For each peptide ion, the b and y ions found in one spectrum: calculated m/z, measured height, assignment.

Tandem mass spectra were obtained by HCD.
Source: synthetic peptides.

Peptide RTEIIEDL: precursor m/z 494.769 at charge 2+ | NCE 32
132.102 65 y1
247.129 59 y2
258.156 2 b2
307.187 2 b5²⁺
376.171 3 y3
387.199 31 b3
489.255 1 y4
500.283 100 b4
613.367 89 b5
742.409 93 b6
857.436 100 b7

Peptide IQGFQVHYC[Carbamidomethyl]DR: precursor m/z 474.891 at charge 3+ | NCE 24
175.119 3 y1
242.150 11 b2
375.653 4 y5²⁺
425.187 3 y6²⁺
450.177 4 y3
489.217 5 y7²⁺
562.751 5 y8²⁺
591.261 100 y9²⁺
613.240 10 y4
655.291 21 y10²⁺
750.299 16 y5
849.367 6 y6
977.426 2 y7

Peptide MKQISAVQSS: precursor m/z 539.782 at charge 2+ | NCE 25
106.050 16 y1
193.082 100 y2
260.143 20 b2
321.140 56 y3
330.181 3 b6²⁺
379.715 14 b7²⁺
388.201 13 b3
420.209 16 y4
443.744 36 b8²⁺
487.260 35 b9²⁺
491.246 7 y5
501.285 57 b4
578.278 24 y6
588.317 18 b5
659.354 34 b6
691.362 4 y7
758.423 74 b7
819.421 6 y8
886.482 61 b8
947.516 5 y9
973.514 4 b9

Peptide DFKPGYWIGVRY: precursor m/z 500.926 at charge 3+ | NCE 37
182.081 1 y1
263.103 1 b2
338.182 4 y2
391.198 1 b3
437.251 5 y3
488.250 1 b4
494.272 100 y4
545.272 2 b5
607.356 37 y5
619.838 2 y10²⁺
708.335 12 b6
793.436 5 y6
894.414 6 b7
1013.520 1 y8
1110.573 2 y9

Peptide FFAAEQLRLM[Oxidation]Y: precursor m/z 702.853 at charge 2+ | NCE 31
182.081 13 y1
295.144 100 b2
329.117 10 y2
366.181 58 b3
437.218 8 b4
442.201 6 y3
482.256 3 b8²⁺
520.266 2 y8²⁺
538.798 3 b9²⁺
555.784 1 y9²⁺
566.261 4 b5
598.302 31 y4
612.316 2 b10²⁺
694.320 4 b6
711.386 27 y5
807.404 2 b7
839.444 39 y6
963.505 11 b8
968.487 42 y7
1039.524 49 y8
1076.589 8 b9
1110.561 82 y9
1223.624 2 b10
1257.630 6 y10

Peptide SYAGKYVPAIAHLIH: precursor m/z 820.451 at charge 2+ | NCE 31
156.077 80 y1
251.103 27 b2
269.161 28 y2
322.140 13 b3
379.161 9 b4
382.245 12 y3
436.261 3 y8²⁺
507.256 14 b5
519.304 27 y4
561.303 6 b11²⁺
590.341 13 y5
629.833 53 b12²⁺
631.374 3 y11²⁺
659.885 6 y12²⁺
670.320 36 b6
686.375 33 b13²⁺
695.404 5 y13²⁺
703.425 7 y6
742.917 13 b14²⁺
769.388 37 b7
774.462 3 y7
871.515 100 y8
937.478 5 b9
970.583 20 y9
1050.562 9 b10
1121.599 29 b11
1133.647 31 y10
1258.658 6 b12
1261.742 3 y11
1318.763 5 y12
1371.742 9 b13
1389.800 3 y13
1484.826 6 b14

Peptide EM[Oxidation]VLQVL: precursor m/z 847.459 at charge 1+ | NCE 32
132.102 8 y1
231.170 4 y2
277.085 74 b2
359.229 7 y3
376.154 100 b3
472.313 2 y4
489.238 28 b4
617.296 17 b5
716.365 9 b6

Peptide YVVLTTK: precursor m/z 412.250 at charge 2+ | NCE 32
147.113 23 y1
248.160 47 y2
263.139 30 b2
349.208 70 y3
362.207 3 b3
462.292 38 y4
561.361 100 y5
660.429 27 y6

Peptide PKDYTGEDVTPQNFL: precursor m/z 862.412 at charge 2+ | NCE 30
132.102 3 y1
226.155 16 b2
279.170 27 y2
341.182 10 b3
393.213 10 y3
504.245 11 b4
553.754 3 b10²⁺
602.280 8 b11²⁺
605.293 14 b5
618.325 75 y5
662.314 5 b6
666.309 9 b12²⁺
719.372 13 y6
723.331 20 b13²⁺
791.357 18 b7
796.865 15 b14²⁺
906.384 21 b8
1005.452 38 b9
1106.500 100 b10
1220.579 3 y11
1331.611 18 b12
1445.654 9 b13

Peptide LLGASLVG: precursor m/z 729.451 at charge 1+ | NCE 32
175.108 19 y2
227.175 41 b2
284.197 64 b3
288.192 2 y3
355.234 30 b4
375.224 4 y4
442.266 100 b5
555.350 39 b6
654.419 11 b7

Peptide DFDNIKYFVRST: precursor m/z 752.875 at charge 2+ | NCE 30
120.066 4 y1
207.098 3 y2
263.103 31 b2
363.199 21 y3
378.130 27 b3
450.751 9 y7²⁺
462.267 17 y4
492.173 49 b4
564.314 19 y9²⁺
605.257 16 b5
609.336 43 y5
621.828 25 y10²⁺
649.830 10 b10²⁺
693.346 6 b11²⁺
695.362 33 y11²⁺
772.399 91 y6
896.415 8 b7
900.494 100 y7
1013.578 18 y8
1043.483 3 b8
1127.621 8 y9
1142.552 4 b9
1242.648 11 y10